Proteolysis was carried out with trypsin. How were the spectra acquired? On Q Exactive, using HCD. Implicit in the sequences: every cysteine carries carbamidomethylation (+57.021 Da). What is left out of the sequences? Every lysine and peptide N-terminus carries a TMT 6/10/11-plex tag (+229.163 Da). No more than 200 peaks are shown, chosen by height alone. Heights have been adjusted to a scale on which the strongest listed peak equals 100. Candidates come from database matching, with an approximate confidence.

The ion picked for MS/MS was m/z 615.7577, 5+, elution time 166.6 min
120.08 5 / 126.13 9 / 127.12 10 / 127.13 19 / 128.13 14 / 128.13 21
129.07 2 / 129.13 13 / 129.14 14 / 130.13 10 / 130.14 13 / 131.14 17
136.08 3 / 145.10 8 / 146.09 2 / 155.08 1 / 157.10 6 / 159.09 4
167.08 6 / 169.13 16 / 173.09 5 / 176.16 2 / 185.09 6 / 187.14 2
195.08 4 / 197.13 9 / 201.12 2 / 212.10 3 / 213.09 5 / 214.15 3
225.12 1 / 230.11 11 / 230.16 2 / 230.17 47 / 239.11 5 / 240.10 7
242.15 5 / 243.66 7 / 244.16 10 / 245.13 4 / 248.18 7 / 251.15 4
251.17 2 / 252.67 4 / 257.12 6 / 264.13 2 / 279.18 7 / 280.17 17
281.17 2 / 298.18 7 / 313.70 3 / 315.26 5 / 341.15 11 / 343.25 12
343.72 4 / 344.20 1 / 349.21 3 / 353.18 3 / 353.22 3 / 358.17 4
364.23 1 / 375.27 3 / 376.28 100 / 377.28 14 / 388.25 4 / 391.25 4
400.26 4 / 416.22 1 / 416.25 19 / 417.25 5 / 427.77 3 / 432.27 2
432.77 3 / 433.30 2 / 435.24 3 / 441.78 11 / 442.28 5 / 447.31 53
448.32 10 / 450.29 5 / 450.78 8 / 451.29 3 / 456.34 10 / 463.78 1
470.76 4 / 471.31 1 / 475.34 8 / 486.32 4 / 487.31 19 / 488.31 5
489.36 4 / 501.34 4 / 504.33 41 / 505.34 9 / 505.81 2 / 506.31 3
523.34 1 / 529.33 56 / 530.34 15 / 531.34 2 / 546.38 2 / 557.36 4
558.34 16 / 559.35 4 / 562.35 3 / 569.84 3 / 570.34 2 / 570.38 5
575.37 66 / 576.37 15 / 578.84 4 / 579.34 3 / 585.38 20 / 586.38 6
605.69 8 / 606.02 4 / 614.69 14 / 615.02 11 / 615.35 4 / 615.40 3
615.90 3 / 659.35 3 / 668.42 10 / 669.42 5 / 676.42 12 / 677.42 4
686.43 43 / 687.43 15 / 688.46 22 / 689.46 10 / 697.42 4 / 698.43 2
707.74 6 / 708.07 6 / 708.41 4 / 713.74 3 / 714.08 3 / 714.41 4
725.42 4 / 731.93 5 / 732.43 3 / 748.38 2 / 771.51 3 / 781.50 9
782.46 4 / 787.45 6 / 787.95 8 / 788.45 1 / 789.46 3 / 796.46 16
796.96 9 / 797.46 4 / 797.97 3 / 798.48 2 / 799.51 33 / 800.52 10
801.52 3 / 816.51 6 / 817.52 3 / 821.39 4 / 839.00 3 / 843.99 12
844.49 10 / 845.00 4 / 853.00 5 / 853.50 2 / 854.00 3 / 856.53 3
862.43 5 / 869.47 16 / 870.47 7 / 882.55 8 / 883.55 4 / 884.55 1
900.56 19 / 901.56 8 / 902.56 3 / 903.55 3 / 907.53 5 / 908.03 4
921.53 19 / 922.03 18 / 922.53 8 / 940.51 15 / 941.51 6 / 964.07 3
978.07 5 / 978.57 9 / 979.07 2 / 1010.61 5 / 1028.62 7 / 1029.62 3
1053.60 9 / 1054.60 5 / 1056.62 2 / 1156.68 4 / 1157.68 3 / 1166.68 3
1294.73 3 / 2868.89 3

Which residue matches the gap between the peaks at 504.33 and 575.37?
gap=71.04; residue=alanine (A); residue mass=71.04

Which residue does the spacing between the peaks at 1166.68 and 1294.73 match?
The step is 128.05; glutamine (Q) has residue mass 128.06 and matches it.

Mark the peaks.
y1 = 376.28, y3 = 575.37, b2 = 529.33, tag ion = 230.17, y2 = 504.33, tag reporter = 128.13, b1 = 416.25, y2-17 = 487.31, tag reporter = 127.13, internal LPS-18 = 280.17, tag reporter = 131.14, y3-17 = 558.34, b6 = 869.47, b7 = 940.51, b2 M+1 = 530.34, y3 M+1 = 576.37, tag reporter = 129.14, tag reporter = 128.13, y1 M+1 = 377.28, tag reporter = 130.14, tag reporter = 129.13, y4 = 676.42, internal PAGD = 341.15, tag reporter = 127.12, tag reporter = 130.13, y2-17^2 = 244.16, y2 M+1 = 505.34, tag reporter = 126.13, b8 = 1053.60, internal LPS = 298.18, b6 M+1 = 870.47, b7 M+1 = 941.51, y2-17 M+1 = 488.31, a4 = 669.42, b8 M+1 = 1054.60, b1 M+1 = 417.25, a2 = 501.34, y2-18 = 486.32, y2^2 = 252.67, b4 = 697.42, y4 M+1 = 677.42, y3-17 M+1 = 559.35, y3-18 = 557.36, immonium W = 159.09, b9 = 1166.68, internal HLPS = 435.24, b10 = 1294.73, y6-18^2 = 427.77, b2 M+2 = 531.34, internal LPS-18 M+1 = 281.17, y8 = 1056.62, internal IHL = 364.23

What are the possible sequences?
WLPAGDALLQM(ox)ITIHLPSPVTAQK
Conf.: 99%

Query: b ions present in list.
b1, b2, b4, b6, b7, b8, b9 and b10.